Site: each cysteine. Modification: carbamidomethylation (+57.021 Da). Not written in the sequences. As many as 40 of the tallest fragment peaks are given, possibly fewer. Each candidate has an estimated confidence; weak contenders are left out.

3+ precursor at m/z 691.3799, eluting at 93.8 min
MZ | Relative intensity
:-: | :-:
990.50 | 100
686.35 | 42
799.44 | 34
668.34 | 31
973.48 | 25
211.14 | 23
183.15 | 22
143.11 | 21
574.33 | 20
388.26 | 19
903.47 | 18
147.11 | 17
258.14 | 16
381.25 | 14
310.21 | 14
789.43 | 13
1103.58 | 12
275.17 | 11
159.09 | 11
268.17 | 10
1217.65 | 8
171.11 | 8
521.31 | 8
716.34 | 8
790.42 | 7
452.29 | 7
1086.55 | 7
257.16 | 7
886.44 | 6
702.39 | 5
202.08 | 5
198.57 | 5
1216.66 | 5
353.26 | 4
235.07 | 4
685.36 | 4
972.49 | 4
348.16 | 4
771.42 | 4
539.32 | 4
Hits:
1. GLPLVAASM[Oxidation]LLSNSQWLQK	firm
PTMs: oxidation on M9
Formula: C93H154N24O27S
Calculated mass: 2071.1136 Da
Error: +2.1 ppm
Share of listed intensity explained: 71%
Cleavages seen: 13 of 18
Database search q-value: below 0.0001
Protein: Amidase domain-containing protein (SMACR_00188, A0A8S9A6J7)
Precursor neutral mass: 2071.118 Da
Residues the ladder does not order: G1-L2, V5-M9
Peaks accounted for:
147.11 → y1
159.09 → imm W
171.11 → b2
183.15 → internal LP-CO
202.08 → internal SN
211.14 → internal LP
235.07 → internal SM[Oxidation]
257.16 → y2-H2O
258.14 → y2-NH3
268.17 → b3
275.17 → y2
310.21 → internal PLV
348.16 → internal SM[Oxidation]L
353.26 → a4
381.25 → b4
388.26 → y3
452.29 → internal PLVAA
539.32 → internal PLVAAS
574.33 → y4
702.39 → y5
771.42 → y6-H2O
789.43 → y6
886.44 → y7-NH3
903.47 → y7
972.49 → y8-H2O
973.48 → y8-NH3
990.50 → y8
1086.55 → y9-NH3
1103.58 → y9
1216.66 → y10

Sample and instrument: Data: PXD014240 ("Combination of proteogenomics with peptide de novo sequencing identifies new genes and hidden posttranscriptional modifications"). The sample was obtained from Sordaria macrospora. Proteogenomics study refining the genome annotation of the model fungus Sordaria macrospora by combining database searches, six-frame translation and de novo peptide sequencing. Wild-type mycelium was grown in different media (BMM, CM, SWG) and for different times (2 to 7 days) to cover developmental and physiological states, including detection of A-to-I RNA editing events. Sample details: strain: R19027 (wild type); genotype: wild type; genome: PRJNA391581; material: mycelium; time: 7 days; medium: BMM liquid medium; method: trypsin digestion, pH 8. Enzymatic digestion was performed using trypsin.